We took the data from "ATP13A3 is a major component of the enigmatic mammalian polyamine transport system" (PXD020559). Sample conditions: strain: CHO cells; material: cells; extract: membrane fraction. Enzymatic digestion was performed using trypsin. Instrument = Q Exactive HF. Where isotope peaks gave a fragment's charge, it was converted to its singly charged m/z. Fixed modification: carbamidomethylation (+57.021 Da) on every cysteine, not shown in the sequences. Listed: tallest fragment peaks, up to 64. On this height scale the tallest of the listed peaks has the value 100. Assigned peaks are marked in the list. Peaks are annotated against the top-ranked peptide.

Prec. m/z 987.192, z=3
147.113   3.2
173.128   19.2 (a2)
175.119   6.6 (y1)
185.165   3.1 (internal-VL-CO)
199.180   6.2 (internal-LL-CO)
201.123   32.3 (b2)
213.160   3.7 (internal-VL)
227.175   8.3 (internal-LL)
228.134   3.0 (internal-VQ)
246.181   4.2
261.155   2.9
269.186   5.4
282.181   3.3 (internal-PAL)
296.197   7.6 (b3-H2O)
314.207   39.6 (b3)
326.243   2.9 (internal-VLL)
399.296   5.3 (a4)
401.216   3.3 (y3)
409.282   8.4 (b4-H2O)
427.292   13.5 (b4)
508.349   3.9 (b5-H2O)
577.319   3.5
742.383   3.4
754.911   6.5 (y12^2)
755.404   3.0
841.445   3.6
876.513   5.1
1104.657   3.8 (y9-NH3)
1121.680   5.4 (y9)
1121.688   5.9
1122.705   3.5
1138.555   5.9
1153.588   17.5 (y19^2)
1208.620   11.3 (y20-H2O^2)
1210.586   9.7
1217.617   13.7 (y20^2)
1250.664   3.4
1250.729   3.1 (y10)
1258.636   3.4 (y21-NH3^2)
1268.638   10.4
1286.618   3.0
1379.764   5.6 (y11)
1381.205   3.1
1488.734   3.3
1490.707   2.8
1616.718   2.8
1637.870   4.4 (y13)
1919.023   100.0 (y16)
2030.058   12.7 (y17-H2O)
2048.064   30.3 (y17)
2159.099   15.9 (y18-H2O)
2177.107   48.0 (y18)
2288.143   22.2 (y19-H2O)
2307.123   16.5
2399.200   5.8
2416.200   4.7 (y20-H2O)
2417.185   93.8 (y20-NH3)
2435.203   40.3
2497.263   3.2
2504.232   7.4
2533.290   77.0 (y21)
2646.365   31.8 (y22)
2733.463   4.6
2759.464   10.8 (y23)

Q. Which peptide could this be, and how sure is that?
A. TVLLVQEEEPALEEEEPLLLQRPER
Confidence: 0.99

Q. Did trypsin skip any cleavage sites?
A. No site was missed.

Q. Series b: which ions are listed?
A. b2, b3 and b4.